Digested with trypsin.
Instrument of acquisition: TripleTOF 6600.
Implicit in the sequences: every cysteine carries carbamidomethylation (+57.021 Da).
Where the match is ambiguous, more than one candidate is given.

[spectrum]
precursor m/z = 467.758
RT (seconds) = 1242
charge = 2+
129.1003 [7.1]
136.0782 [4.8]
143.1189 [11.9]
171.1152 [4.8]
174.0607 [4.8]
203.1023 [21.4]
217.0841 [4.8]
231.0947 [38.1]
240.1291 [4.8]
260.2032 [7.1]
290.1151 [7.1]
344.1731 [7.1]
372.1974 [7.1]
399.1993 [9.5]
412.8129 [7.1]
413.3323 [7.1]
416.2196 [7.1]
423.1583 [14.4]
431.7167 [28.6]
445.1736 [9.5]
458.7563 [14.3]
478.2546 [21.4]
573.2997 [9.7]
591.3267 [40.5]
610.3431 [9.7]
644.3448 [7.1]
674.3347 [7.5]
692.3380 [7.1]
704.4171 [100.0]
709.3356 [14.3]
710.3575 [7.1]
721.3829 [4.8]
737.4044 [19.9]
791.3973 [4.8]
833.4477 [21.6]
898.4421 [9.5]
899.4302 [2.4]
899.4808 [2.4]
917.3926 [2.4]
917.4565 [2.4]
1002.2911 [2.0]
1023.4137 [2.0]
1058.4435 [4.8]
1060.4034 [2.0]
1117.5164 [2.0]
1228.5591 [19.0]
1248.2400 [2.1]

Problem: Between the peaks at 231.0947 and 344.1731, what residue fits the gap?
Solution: A residue mass of 113.0841, that of leucine or isoleucine (L/I), matches the observed gap of 113.0784.

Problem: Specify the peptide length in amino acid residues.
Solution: It contains 8 residues.

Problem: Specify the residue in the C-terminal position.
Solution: That is lysine (K).

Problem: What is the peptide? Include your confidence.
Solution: TELLTTEK
Est. probability: 98%

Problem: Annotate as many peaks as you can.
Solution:
* 129.1003 = y1-H2O+
* 203.1023 = a2+
* 231.0947 = b2+
* 344.1731 = b3+
* 458.7563 = precursor-H2O++
* 478.2546 = y4+
* 591.3267 = y5+
* 704.4171 = y6+
* 833.4477 = y7+